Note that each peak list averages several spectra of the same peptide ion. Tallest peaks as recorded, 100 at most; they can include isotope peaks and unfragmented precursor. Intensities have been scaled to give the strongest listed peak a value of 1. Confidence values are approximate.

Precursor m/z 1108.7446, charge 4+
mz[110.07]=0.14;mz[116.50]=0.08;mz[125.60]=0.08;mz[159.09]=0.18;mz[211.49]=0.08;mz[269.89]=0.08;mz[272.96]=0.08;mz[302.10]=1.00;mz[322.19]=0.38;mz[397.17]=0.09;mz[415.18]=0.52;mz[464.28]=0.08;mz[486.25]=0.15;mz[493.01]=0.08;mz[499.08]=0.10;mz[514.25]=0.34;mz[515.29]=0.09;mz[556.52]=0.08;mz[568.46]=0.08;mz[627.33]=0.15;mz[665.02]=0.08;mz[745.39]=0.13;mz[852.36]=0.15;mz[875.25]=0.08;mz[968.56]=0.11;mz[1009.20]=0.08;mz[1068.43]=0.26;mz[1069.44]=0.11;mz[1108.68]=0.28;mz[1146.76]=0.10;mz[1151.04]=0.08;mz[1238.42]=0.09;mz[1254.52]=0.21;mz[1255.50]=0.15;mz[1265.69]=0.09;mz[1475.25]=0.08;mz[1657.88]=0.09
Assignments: 322.19 is y2; 852.36 is y6; 1068.43 is y8; 1254.52 is y9; 302.10 is b3; 415.18 is b4; 514.25 is b5; 627.33 is b6; 397.17 is b4-H2O; 486.25 is a5; 110.07 is imm. H; 159.09 is imm. W; 1069.44 is y8 isotope; 1255.50 is y9 isotope
What it could be:
1. DGELVIWDSVHPC[+57.0215]YTVFHEQTETFSSLWSEYHDDFR 60%

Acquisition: Sample species: Escherichia coli. Fragmentation used: HCD.